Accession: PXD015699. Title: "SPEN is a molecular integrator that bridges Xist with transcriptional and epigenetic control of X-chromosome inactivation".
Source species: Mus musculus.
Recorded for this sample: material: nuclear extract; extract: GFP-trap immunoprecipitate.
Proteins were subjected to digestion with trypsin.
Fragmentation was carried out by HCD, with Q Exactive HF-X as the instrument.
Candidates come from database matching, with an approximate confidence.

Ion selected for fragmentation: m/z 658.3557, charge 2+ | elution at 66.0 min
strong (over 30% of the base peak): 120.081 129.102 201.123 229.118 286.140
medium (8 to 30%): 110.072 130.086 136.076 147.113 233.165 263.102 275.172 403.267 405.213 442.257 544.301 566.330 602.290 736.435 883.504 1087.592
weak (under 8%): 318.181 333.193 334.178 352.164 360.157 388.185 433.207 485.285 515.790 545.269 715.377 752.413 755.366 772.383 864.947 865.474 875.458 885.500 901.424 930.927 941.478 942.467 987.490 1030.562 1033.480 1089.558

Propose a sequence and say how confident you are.
DLGFFGIYKGAK (confidence 99%)

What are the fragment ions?
y1	147.11
y3	275.17
y4	403.27
y5	566.33
y7	736.44
y8	883.50
y8^2	442.26
y9^2	515.79
y10	1087.59
y10^2	544.30
b2	229.12
b3	286.14
b4	433.21
y1-H2O	129.10
y1-NH3	130.09
a2	201.12
a4	405.21
int LGF	318.18
int GIY	334.18
int GFF	352.16
imm F	120.08
imm Y	136.08

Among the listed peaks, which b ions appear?
b2, b3 and b4.